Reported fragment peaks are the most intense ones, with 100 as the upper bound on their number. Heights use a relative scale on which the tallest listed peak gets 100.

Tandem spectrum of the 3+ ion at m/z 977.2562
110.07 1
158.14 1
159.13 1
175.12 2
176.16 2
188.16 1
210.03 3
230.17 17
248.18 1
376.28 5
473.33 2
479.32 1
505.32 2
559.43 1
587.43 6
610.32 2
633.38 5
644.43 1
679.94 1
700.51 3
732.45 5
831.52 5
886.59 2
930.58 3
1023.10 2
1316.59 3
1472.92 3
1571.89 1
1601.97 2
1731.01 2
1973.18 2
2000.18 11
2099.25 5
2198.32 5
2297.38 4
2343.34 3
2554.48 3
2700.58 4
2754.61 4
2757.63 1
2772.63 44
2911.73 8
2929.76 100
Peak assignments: 230.17 tag ion, 376.28 y1, 479.32 b4^2, 505.32 y2, 559.43 a1, 587.43 b1, 633.38 y3, 644.43 y7^2, 679.94 y8^2, 700.51 b2, 732.45 y4, 831.52 y5, 886.59 b3, 930.58 y6, 1472.92 y9, 1571.89 b9, 1601.97 y10, 1731.01 y11, 2000.18 b11, 2099.25 b12, 2198.32 b13, 2297.38 b14, 2343.34 y16, 2554.48 b16, 2929.76 precursor
Plausible peptides: {"[+229.1629]-K[+229.1629]IWALEEENAK[+229.1629]VVVQEK[+229.1629]": "99%"}
PTMs: a TMT 6/10/11-plex tag on the N-terminus, a TMT 6/10/11-plex tag on K1, a TMT 6/10/11-plex tag on K11 and a TMT 6/10/11-plex tag on K17; Mass error: +0.3 ppm; Matched intensity: 70%; Bonds covered: 15 of 16; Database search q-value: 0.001; Organism: Homo sapiens

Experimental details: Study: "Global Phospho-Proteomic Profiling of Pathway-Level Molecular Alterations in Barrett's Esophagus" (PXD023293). The analysed material came from Homo sapiens. Conditions of this sample: material: esophageal biopsy; multiplexed: Barrett's esophagus, paired adjacent normal and non-Barrett's control biopsies. Protease for the digest: trypsin. These spectra were measured on Q Exactive HF-X. The peak lists were processed by MaxQuant, which moves fragments of known charge to their 1+ m/z.